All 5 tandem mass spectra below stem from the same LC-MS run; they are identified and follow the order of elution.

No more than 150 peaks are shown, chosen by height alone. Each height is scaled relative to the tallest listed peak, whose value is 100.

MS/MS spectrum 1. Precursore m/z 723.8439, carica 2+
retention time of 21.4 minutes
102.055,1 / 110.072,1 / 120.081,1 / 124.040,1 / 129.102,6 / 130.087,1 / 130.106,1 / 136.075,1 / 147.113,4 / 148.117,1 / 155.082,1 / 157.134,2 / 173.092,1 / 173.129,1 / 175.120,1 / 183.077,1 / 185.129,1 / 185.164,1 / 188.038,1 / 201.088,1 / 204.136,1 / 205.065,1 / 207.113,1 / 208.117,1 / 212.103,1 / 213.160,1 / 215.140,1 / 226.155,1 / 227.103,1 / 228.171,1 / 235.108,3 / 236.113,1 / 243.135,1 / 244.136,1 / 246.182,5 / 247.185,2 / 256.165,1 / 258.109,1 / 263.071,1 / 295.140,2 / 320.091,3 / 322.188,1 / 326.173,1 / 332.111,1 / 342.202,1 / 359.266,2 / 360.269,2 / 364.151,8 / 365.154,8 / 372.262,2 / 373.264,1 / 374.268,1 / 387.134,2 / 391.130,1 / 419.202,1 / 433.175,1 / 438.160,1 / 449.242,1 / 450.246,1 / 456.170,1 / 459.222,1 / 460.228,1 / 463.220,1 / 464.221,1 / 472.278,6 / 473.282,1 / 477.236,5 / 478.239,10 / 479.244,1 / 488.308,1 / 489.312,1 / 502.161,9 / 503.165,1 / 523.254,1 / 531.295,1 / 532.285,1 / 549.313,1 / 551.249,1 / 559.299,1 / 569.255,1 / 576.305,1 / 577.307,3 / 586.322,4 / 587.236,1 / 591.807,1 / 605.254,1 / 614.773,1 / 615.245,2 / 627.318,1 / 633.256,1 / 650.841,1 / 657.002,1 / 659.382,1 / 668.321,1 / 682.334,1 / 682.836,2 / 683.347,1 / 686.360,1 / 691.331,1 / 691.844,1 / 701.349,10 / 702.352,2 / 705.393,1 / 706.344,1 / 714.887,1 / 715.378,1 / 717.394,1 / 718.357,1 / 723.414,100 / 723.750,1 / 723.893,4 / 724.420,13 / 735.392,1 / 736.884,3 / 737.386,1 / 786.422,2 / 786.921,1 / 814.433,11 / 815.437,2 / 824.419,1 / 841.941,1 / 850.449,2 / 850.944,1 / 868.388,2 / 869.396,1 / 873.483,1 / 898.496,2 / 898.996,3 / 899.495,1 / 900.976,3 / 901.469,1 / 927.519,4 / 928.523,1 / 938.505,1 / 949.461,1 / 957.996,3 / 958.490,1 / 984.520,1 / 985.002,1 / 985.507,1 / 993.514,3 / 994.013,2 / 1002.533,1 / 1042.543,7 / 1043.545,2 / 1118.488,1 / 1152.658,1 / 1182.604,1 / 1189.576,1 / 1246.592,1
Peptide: EAGM(+15.99)DLIDNPEVK (very strong, 99%)
Explained intensity: 28%
From protein: TATA-box-binding protein (tbp, Q6M0L3)
Peaks accounted for: 147.113 is y1 | 246.182 is y2 | 472.278 is y4 | 586.322 is y5 | 701.349 is y6 | 814.433 is y7 | 927.519 is y8 | 1042.543 is y9 | 1189.576 is y10 | 1246.592 is y11 | 201.088 is b2 | 258.109 is b3 | 633.256 is b6 | 129.102 is y1-H2O | 130.087 is y1-NH3 | 228.171 is y2-H2O | 1182.604 is y11-CH4SO | 183.077 is b2-H2O | 387.134 is b4-H2O | 456.170 is b5-CH4SO | 502.161 is b5-H2O | 569.255 is b6-CH4SO | 615.245 is b6-H2O | 102.055 is a1 | 173.092 is a2 | 691.844 is precursor-CH4SO^2 | 320.091 is internal-GM(+15.99)D | 326.173 is internal-PEV | 342.202 is internal-DLI | 391.130 is internal-AGM(+15.99)D | 433.175 is internal-GM(+15.99)DL | 130.106 is y1-H2O M+1 | 148.117 is y1 M+1 | 247.185 is y2 M+1 | 473.282 is y4 M+1 | 503.165 is b5-H2O M+1 | 702.352 is y6 M+1 | 815.437 is y7 M+1 | 928.523 is y8 M+1 | 1043.545 is y9 M+1

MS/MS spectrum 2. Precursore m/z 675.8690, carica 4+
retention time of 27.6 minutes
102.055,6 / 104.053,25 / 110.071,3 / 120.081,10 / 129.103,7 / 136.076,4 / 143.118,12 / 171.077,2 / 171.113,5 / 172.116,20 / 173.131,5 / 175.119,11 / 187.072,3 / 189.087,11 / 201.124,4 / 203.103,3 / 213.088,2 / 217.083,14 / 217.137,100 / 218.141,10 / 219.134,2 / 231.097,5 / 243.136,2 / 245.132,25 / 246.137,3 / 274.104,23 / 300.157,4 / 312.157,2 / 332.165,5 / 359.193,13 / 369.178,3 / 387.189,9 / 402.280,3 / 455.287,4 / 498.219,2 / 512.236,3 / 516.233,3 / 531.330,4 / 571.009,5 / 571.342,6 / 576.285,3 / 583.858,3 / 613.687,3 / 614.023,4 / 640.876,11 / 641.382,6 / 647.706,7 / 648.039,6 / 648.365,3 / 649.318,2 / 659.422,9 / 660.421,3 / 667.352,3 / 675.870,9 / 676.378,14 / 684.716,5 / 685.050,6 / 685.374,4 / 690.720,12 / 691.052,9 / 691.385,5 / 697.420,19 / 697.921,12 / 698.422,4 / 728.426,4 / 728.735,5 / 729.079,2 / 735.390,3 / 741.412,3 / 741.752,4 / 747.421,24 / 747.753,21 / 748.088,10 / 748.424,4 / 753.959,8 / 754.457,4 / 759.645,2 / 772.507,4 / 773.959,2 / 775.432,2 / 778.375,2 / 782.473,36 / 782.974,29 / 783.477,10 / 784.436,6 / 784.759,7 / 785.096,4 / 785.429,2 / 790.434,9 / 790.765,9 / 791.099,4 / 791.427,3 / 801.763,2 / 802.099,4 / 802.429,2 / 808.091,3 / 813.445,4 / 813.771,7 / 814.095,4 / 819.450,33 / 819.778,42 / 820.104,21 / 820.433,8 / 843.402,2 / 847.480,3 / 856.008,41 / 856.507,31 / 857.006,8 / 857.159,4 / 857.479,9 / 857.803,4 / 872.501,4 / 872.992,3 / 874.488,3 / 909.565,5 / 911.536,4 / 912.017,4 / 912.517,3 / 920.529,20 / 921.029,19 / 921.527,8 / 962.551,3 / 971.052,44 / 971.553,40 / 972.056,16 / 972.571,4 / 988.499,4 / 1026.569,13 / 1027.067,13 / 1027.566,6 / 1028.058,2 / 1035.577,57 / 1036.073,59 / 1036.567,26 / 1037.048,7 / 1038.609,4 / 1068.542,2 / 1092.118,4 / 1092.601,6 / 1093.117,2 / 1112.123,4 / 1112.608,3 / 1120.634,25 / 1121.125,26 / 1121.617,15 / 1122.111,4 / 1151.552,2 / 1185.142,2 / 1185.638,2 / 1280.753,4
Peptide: MLSEGIETEFGILNKEHIKEVKR (very strong, 99%)
Explained intensity: 79%
From protein: Valine--tRNA ligase (valS, Q6LZP0)
Peaks accounted for: 175.119 is y1 | 402.280 is y3 | 531.330 is y4 | 659.422 is y5 | 772.507 is y6 | 909.565 is y7 | 455.287 is y7^2 | 1038.609 is y8 | 583.858 is y9^2 | 1280.753 is y10 | 640.876 is y10^2 | 697.420 is y11^2 | 753.959 is y12^2 | 782.473 is y13^2 | 856.008 is y14^2 | 571.009 is y14^3 | 920.529 is y15^2 | 614.023 is y15^3 | 971.052 is y16^2 | 647.706 is y16^3 | 1035.577 is y17^2 | 690.720 is y17^3 | 1092.118 is y18^2 | 1120.634 is y19^2 | 747.421 is y19^3 | 1185.142 is y20^2 | 790.434 is y20^3 | 819.450 is y21^3 | 245.132 is b2 | 332.165 is b3 | 773.959 is y13-NH3^2 | 912.017 is y15-NH3^2 | 962.551 is y16-NH3^2 | 1026.569 is y17-H2O^2 | 1112.123 is y19-NH3^2 | 843.402 is b8-H2O | 217.137 is a2 | 675.870 is precursor^4 | 143.118 is internal-GI-CO | 171.113 is internal-GI | 173.131 is internal-LS-CO | 187.072 is internal-EG | 189.087 is internal-SE-CO | 201.124 is internal-LS | 203.103 is internal-ET-CO | 213.088 is internal-ET-H2O | 217.083 is internal-SE | 231.097 is internal-ET | 243.136 is internal-IE | 274.104 is internal-SEG | 300.157 is internal-EGI | 387.189 is internal-LSEG | 102.055 is immonium E | 104.053 is immonium M | 110.071 is immonium H | 120.081 is immonium F | 218.141 is a2 M+1 | 246.137 is b2 M+1 | 571.342 is y14^3 M+1 | 641.382 is y10^2 M+1 | 648.039 is y16^3 M+1 | 660.421 is y5 M+1 | 691.052 is y17^3 M+1 | 691.385 is y17^3 M+2 | 697.921 is y11^2 M+1 | 698.422 is y11^2 M+2 | 747.753 is y19^3 M+1 | 748.088 is y19^3 M+2 | 748.424 is y19^3 M+3 | 754.457 is y12^2 M+1 | 782.974 is y13^2 M+1 | 783.477 is y13^2 M+2 | 790.765 is y20^3 M+1 | 791.099 is y20^3 M+2 | 791.427 is y20^3 M+3 | 819.778 is y21^3 M+1 | 856.507 is y14^2 M+1 | 857.006 is y14^2 M+2 | 912.517 is y15-NH3^2 M+1 | 921.029 is y15^2 M+1 | 921.527 is y15^2 M+2 | 971.553 is y16^2 M+1 | 972.056 is y16^2 M+2 | 1027.067 is y17-H2O^2 M+1 | 1027.566 is y17-H2O^2 M+2 | 1036.073 is y17^2 M+1 | 1036.567 is y17^2 M+2 | 1185.638 is y20^2 M+1

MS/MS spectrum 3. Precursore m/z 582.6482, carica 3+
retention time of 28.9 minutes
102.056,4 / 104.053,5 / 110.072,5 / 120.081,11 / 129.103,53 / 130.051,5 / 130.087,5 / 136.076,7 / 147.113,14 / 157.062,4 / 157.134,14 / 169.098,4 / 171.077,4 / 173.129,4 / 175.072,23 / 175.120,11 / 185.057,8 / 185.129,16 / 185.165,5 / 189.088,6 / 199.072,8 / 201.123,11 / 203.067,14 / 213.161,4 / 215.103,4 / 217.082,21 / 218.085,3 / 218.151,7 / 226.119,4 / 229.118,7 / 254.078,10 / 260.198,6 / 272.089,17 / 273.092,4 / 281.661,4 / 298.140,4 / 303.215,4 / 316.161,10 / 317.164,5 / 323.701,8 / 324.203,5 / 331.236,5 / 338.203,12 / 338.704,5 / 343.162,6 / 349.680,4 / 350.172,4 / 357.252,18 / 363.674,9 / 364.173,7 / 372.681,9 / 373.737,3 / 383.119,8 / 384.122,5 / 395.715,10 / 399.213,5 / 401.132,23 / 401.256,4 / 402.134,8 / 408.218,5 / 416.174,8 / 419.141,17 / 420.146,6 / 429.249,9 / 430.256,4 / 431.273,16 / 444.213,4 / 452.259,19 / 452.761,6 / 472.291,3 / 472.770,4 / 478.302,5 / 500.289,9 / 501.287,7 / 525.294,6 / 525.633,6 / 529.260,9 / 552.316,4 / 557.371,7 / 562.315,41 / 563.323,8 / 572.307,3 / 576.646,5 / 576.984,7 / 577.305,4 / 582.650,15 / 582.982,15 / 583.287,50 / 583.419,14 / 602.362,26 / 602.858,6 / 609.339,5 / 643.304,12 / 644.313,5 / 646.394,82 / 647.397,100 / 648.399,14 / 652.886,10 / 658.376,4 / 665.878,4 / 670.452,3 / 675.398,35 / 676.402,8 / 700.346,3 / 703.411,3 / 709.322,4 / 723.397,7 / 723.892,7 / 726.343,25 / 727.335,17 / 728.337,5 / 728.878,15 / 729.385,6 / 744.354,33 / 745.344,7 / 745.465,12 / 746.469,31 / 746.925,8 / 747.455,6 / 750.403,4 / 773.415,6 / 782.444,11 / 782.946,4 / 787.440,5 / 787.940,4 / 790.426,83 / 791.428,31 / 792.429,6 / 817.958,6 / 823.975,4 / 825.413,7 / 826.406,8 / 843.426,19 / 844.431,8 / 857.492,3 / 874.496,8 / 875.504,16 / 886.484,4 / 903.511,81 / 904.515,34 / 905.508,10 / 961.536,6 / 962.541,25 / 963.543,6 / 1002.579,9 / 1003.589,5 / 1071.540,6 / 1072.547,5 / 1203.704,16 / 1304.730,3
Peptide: GDKDLNTVIDIMQKR (very strong, 99%)
Explained intensity: 41%
From protein: Tryptophan synthase beta chain (trpB, Q6LYI8)
Peaks accounted for: 175.120 is y1 | 303.215 is y2 | 431.273 is y3 | 562.315 is y4 | 281.661 is y4^2 | 675.398 is y5 | 338.203 is y5^2 | 790.426 is y6 | 395.715 is y6^2 | 903.511 is y7 | 452.259 is y7^2 | 1002.579 is y8 | 552.316 is y9^2 | 609.339 is y10^2 | 665.878 is y11^2 | 723.397 is y12^2 | 787.440 is y13^2 | 525.294 is y13^3 | 416.174 is b4 | 529.260 is b5 | 643.304 is b6 | 744.354 is b7 | 372.681 is b7^2 | 843.426 is b8 | 1071.540 is b10 | 658.376 is y5-NH3 | 886.484 is y7-NH3 | 726.343 is b7-H2O | 727.335 is b7-NH3 | 363.674 is b7-H2O^2 | 825.413 is b8-H2O | 576.646 is precursor-H2O^3 | 582.650 is precursor^3 | 343.162 is internal-DLN | 444.213 is internal-DLNT | 501.287 is internal-IMQK | 104.053 is immonium M | 338.704 is y5^2 M+1 | 364.173 is b7-H2O^2 M+1 | 452.761 is y7^2 M+1 | 525.633 is y13^3 M+1 | 563.323 is y4 M+1 | 576.984 is precursor-H2O^3 M+1 | 582.982 is precursor^3 M+1 | 644.313 is b6 M+1 | 676.402 is y5 M+1 | 728.337 is b7-NH3 M+1 | 787.940 is y13^2 M+1 | 791.428 is y6 M+1 | 792.429 is y6 M+2 | 844.431 is b8 M+1 | 904.515 is y7 M+1 | 1003.589 is y8 M+1 | 1072.547 is b10 M+1
Probable second peptide in the scan: DSSEVPAFLAK, 2+, precursor 582.30. Ions: 147.113 is y1 | 203.067 is b2 | 218.151 is y2 | 331.236 is y3 | 419.141 is b4 | 478.302 is y4 | 646.394 is y6 | 745.465 is y7 | 961.536 is y9

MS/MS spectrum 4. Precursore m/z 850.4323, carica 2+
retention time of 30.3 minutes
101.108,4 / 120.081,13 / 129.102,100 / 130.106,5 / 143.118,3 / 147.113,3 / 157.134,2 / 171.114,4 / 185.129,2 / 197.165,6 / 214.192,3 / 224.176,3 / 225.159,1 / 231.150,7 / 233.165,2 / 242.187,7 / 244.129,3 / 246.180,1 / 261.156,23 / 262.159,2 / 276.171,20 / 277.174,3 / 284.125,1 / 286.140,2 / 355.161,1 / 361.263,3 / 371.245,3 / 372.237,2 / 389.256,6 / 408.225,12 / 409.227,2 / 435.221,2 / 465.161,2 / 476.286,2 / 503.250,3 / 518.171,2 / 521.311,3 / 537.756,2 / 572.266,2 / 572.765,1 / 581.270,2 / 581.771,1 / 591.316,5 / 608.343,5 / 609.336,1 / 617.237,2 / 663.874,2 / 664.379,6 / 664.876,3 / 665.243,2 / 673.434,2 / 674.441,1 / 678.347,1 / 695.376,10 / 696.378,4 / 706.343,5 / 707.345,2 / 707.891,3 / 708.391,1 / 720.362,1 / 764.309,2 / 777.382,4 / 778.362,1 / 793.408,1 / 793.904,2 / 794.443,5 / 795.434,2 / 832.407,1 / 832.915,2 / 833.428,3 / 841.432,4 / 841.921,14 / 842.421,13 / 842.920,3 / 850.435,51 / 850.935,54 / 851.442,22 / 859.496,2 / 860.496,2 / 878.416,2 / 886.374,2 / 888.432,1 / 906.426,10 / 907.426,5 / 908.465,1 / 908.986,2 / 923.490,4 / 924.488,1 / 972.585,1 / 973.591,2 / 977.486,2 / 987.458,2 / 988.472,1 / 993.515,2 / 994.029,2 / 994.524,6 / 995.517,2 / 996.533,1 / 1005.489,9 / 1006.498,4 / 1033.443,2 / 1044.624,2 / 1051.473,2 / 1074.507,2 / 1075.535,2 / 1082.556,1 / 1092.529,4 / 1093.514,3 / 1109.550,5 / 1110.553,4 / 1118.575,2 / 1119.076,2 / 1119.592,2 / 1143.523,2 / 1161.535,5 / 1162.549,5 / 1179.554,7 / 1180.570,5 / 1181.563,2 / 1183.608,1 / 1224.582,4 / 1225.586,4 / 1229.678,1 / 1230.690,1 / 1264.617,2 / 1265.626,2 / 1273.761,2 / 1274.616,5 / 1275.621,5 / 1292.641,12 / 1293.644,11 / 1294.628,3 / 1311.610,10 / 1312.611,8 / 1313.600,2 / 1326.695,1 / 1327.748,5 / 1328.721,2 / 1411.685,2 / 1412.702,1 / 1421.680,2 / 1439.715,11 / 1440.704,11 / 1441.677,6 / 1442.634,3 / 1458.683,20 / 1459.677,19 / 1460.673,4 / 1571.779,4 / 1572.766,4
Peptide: KIFSDDAEVSSLFKN (very strong, 99%)
Explained intensity: 63%
From protein: N5-carboxyaminoimidazole ribonucleotide mutase (purE, Q6M0I8)
Peaks accounted for: 261.156 is y2 | 408.225 is y3 | 521.311 is y4 | 608.343 is y5 | 695.376 is y6 | 794.443 is y7 | 923.490 is y8 | 994.524 is y9 | 1109.550 is y10 | 1224.582 is y11 | 1311.610 is y12 | 1458.683 is y13 | 1571.779 is y14 | 242.187 is b2 | 389.256 is b3 | 476.286 is b4 | 591.316 is b5 | 706.343 is b6 | 777.382 is b7 | 906.426 is b8 | 1005.489 is b9 | 503.250 is b9^2 | 1092.529 is b10 | 1179.554 is b11 | 1292.641 is b12 | 1439.715 is b13 | 720.362 is b13^2 | 244.129 is y2-NH3 | 678.347 is y6-NH3 | 224.176 is b2-H2O | 225.159 is b2-NH3 | 371.245 is b3-H2O | 1074.507 is b10-H2O | 537.756 is b10-H2O^2 | 1161.535 is b11-H2O | 581.270 is b11-H2O^2 | 1275.621 is b12-NH3 | 101.108 is a1 | 214.192 is a2 | 361.263 is a3 | 841.432 is precursor-H2O^2 | 841.921 is precursor-NH3^2 | 850.435 is precursor^2 | 276.171 is internal-FK | 465.161 is internal-FSDD | 120.081 is immonium F | 262.159 is y2 M+1 | 277.174 is internal-FK M+1 | 409.227 is y3 M+1 | 581.771 is b11-H2O^2 M+1 | 696.378 is y6 M+1 | 707.345 is b6 M+1 | 842.421 is precursor-NH3^2 M+1 | 842.920 is precursor-NH3^2 M+2 | 850.935 is precursor^2 M+1 | 851.442 is precursor^2 M+2 | 907.426 is b8 M+1 | 924.488 is y8 M+1 | 1006.498 is b9 M+1 | 1110.553 is y10 M+1 | 1225.586 is y11 M+1 | 1293.644 is b12 M+1 | 1312.611 is y12 M+1 | 1459.677 is y13 M+1 | 1460.673 is y13 M+2

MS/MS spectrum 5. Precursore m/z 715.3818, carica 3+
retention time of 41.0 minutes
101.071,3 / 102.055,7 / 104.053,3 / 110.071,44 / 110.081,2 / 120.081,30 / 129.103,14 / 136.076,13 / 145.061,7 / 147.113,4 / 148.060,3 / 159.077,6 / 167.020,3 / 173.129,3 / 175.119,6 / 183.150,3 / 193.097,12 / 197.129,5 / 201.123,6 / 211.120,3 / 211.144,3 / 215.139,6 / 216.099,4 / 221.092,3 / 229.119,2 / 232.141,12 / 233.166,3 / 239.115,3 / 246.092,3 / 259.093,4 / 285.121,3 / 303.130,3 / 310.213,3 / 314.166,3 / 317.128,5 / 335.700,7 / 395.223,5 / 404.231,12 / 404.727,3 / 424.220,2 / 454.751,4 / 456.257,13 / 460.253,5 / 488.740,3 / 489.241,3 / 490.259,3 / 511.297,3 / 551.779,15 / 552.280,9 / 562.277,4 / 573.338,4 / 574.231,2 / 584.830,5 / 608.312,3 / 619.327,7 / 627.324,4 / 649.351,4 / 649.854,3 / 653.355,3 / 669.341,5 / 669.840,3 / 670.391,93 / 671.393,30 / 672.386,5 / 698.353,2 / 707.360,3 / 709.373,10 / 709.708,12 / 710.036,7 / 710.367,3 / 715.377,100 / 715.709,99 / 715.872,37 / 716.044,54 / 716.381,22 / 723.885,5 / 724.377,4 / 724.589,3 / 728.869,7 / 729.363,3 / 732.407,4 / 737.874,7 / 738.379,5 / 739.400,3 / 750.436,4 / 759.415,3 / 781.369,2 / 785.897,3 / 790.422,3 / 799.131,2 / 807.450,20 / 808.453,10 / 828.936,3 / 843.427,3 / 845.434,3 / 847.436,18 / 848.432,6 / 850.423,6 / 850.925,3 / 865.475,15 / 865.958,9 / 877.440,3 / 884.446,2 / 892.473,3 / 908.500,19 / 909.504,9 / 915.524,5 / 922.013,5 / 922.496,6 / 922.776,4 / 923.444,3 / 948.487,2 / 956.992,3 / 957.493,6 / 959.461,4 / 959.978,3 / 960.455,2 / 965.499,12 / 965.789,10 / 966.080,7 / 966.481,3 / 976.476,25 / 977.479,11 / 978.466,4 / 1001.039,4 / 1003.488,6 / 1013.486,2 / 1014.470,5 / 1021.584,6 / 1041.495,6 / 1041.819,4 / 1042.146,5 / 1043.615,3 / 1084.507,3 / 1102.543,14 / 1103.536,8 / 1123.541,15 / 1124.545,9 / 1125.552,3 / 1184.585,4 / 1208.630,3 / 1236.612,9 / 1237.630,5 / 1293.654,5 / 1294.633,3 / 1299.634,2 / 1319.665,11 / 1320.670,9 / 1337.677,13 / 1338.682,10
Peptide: RAIDYLDEFLTHPLVEGR (very strong, 99%)
Explained intensity: 69%
From protein: Digeranylgeranylglycerophospholipid reductase (MMP0388, Q6M083)
Peaks accounted for: 175.119 is y1 | 232.141 is y2 | 460.253 is y4 | 573.338 is y5 | 670.391 is y6 | 335.700 is y6^2 | 807.450 is y7 | 404.231 is y7^2 | 908.500 is y8 | 454.751 is y8^2 | 1021.584 is y9 | 511.297 is y9^2 | 584.830 is y10^2 | 649.351 is y11^2 | 456.257 is b4 | 619.327 is b5 | 732.407 is b6 | 847.436 is b7 | 424.220 is b7^2 | 976.476 is b8 | 488.740 is b8^2 | 1123.541 is b9 | 562.277 is b9^2 | 1337.677 is b11 | 669.341 is b11^2 | 737.874 is b12^2 | 892.473 is b15^2 | 956.992 is b16^2 | 790.422 is y7-NH3 | 395.223 is y7-H2O^2 | 698.353 is y12-NH3^2 | 211.120 is b2-NH3 | 959.461 is b8-NH3 | 1319.665 is b11-H2O | 728.869 is b12-H2O^2 | 948.487 is b16-NH3^2 | 709.373 is precursor-H2O^3 | 715.377 is precursor^3 | 183.150 is internal-PL-CO | 197.129 is internal-LT-H2O | 201.123 is internal-ID-CO | 211.144 is internal-PL | 215.139 is internal-LT | 229.119 is internal-ID | 239.115 is internal-TH | 310.213 is internal-PLV | 102.055 is immonium E | 110.071 is immonium H | 120.081 is immonium F | 136.076 is immonium Y | 489.241 is b8^2 M+1 | 649.854 is y11^2 M+1 | 669.840 is b11^2 M+1 | 671.393 is y6 M+1 | 709.708 is precursor-H2O^3 M+1 | 710.036 is precursor-H2O^3 M+2 | 710.367 is precursor-H2O^3 M+3 | 715.709 is precursor^3 M+1 | 716.044 is precursor^3 M+2 | 716.381 is precursor^3 M+3 | 738.379 is b12^2 M+1 | 808.453 is y7 M+1 | 848.432 is b7 M+1 | 909.504 is y8 M+1 | 957.493 is b16^2 M+1 | 977.479 is b8 M+1 | 1124.545 is b9 M+1 | 1125.552 is b9 M+2 | 1320.670 is b11-H2O M+1 | 1338.682 is b11 M+1

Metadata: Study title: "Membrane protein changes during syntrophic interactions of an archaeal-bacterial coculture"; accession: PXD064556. Species listed for the study: Nitratidesulfovibrio vulgaris str. Hildenborough and Methanococcus maripaludis S2. Stationary-phase cells pelleted, washed, sonicated in Tris; 100 µg protein reduced, alkylated and trypsin-digested by protein aggregation capture; peptides analysed by EASY nanoLC1000 with Orbitrap Exploris 480 MS/MS, label-free. Sample details: treatment: monoculture; material: whole cells; medium: CCMA medium, anaerobic, 37 °C; time: stationary phase. The proteins had been digested by trypsin. MS/MS on Orbitrap Exploris 480, fragmentation by HCD.